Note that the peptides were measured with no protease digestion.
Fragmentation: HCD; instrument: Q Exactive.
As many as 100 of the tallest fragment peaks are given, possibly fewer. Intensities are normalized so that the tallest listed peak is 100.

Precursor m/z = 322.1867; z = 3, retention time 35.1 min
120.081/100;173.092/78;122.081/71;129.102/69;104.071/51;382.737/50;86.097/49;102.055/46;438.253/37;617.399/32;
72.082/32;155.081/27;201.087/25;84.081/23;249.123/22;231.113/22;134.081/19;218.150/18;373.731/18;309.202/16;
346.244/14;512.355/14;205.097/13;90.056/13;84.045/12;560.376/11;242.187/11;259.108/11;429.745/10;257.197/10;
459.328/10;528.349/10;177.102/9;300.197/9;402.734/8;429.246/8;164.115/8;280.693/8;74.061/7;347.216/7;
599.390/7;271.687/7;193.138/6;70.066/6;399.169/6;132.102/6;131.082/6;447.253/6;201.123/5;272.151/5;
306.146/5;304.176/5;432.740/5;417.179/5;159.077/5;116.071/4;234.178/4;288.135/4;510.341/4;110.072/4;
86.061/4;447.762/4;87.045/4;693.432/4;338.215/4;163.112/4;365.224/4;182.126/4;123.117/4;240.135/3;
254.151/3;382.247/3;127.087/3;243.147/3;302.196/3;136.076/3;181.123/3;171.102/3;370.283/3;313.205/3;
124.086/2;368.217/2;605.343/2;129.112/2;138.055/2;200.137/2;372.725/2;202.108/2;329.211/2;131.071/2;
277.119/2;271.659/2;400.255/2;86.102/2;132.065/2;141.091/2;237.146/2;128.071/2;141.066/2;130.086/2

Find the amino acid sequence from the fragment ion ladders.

In neutral form, the 3+ precursor at m/z 322.1867 has a mass of 963.538 Da.

From a start of water plus a proton (19.018), the y ions read from the C-terminal end:
y1 90.056: +71.038 = A
y2 218.150: +128.094 = K
y3 346.244: +128.094 = K
y4 459.328: +113.084 = L/I
y5 560.376: +101.048 = T
y6 617.399: +57.023 = G
Final y -> MH+: 347.15 = an unread stretch

The steps fix <347.15>GTLKKA, where a mass stands for residues that they leave open. L = Leu or Ile.

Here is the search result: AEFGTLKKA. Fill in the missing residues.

347.15 = AEF (calculated 347.148)
The whole peptide comes to 963.539 Da, against 963.538 measured.

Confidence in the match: 99%
Peak identities: 90.056 y1, 218.150 y2, 346.244 y3, 459.328 y4, 560.376 y5, 280.693 y5 2+, 617.399 y6, 309.202 y6 2+, 382.737 y7 2+, 447.253 y8 2+, 201.087 b2, 438.253 b8 2+, 201.123 y2-NH3, 271.687 y5-H2O 2+, 599.390 y6-H2O, 300.197 y6-H2O 2+, 373.731 y7-H2O 2+, 429.246 b8-H2O 2+, 173.092 a2, 131.082 internal GT-CO, 141.066 internal GT-H2O, 159.077 internal GT, 177.102 internal FG-CO, 205.097 internal FG, 242.187 internal LK, 249.123 internal EF-CO, 257.197 internal KK, 259.108 internal EF-H2O, 277.119 internal EF, 288.135 internal FGT-H2O, 306.146 internal FGT, 370.283 internal LKK, 400.255 internal GTLK, 74.061 immonium T, 84.045 immonium E-H2O, 84.081 immonium K-NH3, 86.097 immonium L/I, 102.055 immonium E, 120.081 immonium F